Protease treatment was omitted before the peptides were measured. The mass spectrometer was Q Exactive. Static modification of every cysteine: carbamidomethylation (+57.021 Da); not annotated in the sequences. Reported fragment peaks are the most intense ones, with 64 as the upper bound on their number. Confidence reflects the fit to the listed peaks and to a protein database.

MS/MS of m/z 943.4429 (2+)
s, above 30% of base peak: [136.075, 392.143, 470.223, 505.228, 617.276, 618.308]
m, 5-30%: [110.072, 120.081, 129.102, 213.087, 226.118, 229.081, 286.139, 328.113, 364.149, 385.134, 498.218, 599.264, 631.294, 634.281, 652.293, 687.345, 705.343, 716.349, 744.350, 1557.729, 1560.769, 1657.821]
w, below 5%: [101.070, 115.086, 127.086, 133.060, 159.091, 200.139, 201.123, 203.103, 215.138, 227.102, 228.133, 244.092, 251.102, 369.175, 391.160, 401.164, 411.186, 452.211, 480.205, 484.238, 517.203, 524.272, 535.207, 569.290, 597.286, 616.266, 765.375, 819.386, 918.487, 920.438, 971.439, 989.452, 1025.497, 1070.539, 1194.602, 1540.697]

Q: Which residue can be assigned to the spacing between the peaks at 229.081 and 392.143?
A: Subtraction gives 163.062, which matches the residue mass of tyrosine (Y) (163.063).

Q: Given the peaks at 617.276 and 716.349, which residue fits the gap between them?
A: The distance between the peaks is 99.073, which fits the residue mass of valine (V), 99.068.

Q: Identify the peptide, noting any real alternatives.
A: (ac)-ADYLISGGTSYVPDDGLT, probability 99%

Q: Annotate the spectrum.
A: 617.276 = y(6), 716.349 = y(7), 229.081 = b(2), 392.143 = b(3), 505.228 = b(4), 618.308 = b(5), 705.343 = b(6), 819.386 = b(8), 920.438 = b(9), 215.138 = y(2)-H2O, 599.264 = y(6)-H2O, 744.350 = b(7)-H2O, 989.452 = b(10)-H2O, 364.149 = a(3), 201.123 = int IS, 213.087 = int PD, 251.102 = int SY, 286.139 = int DGL, 328.113 = int PDD, 385.134 = int PDDG, 401.164 = int DDGL, 498.218 = int PDDGL, 136.075 = imm(Y)

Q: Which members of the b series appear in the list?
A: b2, b3, b4, b5, b6, b8 and b9.

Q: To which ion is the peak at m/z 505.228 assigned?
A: m/z: 505.228 | Ion: b(4) | Description: the first 4 residues (ADYL), charge 1+

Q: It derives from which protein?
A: Inosine-5'-monophosphate dehydrogenase 2 (Impdh2, P24547), residues 2 to 19.